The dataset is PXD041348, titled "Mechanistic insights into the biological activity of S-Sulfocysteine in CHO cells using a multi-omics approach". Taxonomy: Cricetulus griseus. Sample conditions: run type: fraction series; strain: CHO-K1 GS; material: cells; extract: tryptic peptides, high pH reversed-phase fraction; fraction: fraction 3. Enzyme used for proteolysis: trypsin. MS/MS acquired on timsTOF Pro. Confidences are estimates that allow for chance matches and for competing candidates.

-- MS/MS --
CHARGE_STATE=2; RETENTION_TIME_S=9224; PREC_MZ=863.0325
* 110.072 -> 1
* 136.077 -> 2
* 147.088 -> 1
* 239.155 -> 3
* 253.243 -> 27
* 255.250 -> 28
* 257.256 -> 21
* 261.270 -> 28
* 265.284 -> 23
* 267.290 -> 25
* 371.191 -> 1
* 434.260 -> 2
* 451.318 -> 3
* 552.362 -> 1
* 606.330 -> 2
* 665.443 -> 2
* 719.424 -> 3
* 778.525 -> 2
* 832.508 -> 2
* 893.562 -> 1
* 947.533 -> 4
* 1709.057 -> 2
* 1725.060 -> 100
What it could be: {"(tmtpro)-EATIIDILTK(tmtpro)": "fairly high, 90%"}
Molecular formula: C66[13C]14H139N13[15N]4O23
Error: -4.4 ppm
Matched intensity: 43%
Bonds covered: 8 of 9
Cleavage: one end was not made by the enzyme
Order not shown by the fragments: A2-T3
Marked peaks: 434.260 [b1+]; 451.318 [y1+]; 552.362 [y2+]; 606.330 [b3+]; 665.443 [y3+]; 719.424 [b4+]; 778.525 [y4+]; 832.508 [b5+]; 893.562 [y5+]; 947.533 [b6+]; 1725.060 [prec+]